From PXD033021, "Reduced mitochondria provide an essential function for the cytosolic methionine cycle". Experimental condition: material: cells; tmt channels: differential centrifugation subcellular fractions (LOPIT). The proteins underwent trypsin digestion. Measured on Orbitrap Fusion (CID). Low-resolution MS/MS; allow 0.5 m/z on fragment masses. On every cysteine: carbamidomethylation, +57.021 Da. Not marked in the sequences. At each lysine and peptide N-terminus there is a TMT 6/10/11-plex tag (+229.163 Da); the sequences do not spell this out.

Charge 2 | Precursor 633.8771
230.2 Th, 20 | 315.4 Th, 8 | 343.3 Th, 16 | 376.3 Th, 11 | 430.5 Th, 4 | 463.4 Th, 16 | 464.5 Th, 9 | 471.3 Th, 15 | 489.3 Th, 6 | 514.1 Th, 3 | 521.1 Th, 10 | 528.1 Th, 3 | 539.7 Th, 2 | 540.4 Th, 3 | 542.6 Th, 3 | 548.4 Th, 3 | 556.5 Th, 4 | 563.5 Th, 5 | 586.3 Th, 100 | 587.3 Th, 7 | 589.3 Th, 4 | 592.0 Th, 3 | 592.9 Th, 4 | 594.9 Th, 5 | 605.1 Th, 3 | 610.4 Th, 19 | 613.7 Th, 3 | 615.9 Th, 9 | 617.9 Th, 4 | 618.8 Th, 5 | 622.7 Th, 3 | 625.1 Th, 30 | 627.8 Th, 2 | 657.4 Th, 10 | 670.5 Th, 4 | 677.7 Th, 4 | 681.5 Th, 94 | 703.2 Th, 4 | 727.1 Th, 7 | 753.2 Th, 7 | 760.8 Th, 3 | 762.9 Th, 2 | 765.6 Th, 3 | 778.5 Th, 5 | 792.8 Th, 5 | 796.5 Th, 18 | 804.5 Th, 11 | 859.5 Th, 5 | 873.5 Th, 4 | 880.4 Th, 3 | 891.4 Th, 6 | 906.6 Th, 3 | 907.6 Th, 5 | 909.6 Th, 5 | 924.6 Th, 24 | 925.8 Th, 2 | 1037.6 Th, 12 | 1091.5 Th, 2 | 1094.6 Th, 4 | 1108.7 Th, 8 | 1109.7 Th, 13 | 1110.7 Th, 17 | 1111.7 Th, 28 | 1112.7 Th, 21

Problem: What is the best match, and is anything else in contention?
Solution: LQDAFSK
Assignment confidence: near certain
Also possible: -

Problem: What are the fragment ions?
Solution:
376.3	y1
463.4	y2
610.4	y3
681.5	y4
796.5	y5
924.6	y6
343.3	b1
471.3	b2
586.3	b3
657.4	b4
804.5	b5
891.4	b6
778.5	y5-H2O
906.6	y6-H2O
873.5	b6-H2O
625.1	parent-H2O 2+
587.3	b3 M+1

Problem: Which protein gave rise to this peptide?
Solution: dynamin GTPase (PAPYR_3413, A0ABQ8UNK2), residues 79 to 85.